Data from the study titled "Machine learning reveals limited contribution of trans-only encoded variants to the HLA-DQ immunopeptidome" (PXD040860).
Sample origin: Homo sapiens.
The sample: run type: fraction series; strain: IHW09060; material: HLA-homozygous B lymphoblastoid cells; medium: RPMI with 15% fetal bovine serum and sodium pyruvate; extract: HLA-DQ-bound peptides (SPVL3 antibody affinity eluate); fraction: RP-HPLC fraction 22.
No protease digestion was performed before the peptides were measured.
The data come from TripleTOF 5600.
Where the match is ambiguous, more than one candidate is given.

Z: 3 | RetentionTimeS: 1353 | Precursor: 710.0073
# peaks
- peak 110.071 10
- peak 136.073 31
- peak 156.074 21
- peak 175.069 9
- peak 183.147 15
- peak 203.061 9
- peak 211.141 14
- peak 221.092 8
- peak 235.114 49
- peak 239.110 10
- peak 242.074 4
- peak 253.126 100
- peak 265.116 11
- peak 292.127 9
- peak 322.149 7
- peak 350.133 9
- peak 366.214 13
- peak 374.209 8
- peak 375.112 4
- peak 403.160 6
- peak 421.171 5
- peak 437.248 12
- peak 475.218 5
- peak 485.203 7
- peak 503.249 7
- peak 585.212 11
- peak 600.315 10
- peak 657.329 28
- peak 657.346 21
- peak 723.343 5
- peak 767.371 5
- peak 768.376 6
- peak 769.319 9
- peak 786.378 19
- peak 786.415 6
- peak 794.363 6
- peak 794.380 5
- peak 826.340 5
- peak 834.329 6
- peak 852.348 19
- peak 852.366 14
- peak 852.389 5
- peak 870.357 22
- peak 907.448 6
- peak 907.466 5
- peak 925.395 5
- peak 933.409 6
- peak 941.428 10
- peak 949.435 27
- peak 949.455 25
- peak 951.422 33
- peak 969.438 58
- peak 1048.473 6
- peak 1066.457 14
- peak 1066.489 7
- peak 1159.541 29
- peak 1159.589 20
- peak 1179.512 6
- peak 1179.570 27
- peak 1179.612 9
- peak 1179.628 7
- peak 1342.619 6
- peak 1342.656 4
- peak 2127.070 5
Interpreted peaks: [(156.074, "y1 +H"), (253.126, "y2 +P"), (366.214, "y3 +L"), (437.248, "y4 +A"), (600.315, "y5 +Y"), (657.329, "y6 +G"), (786.378, "y7 +E"), (949.435, "y8 +Y"), (475.218, "y8^2"), (1159.589, "y10 +PI"), (203.061, "b2 +DS"), (375.112, "b4 +GD"), (769.319, "b8"), (870.357, "b9 +T"), (969.438, "b10 +V"), (485.203, "b10^2"), (1066.489, "b11 +P"), (1179.570, "b12 +I"), (1342.619, "b13 +Y"), (235.114, "y2-18"), (768.376, "y7-18"), (242.074, "b3-18"), (852.348, "b9-18"), (951.422, "b10-18"), (1048.473, "b11-18"), (175.069, "a2"), (941.428, "a10"), (183.147, "int. PI-28"), (211.141, "int. PI"), (221.092, "int. GY"), (239.110, "int. TH"), (292.127, "int. GYA"), (350.133, "int. YEG"), (374.209, "int. PIY"), (421.171, "int. EGYA"), (503.249, "int. PIYE"), (110.071, "imm(H)"), (136.073, "imm(Y)")]
ID: DSGDGVTHTVPIYEGYALPH
Est. probability: 0.99
PTMs: none; Precursor error: +4.3 ppm; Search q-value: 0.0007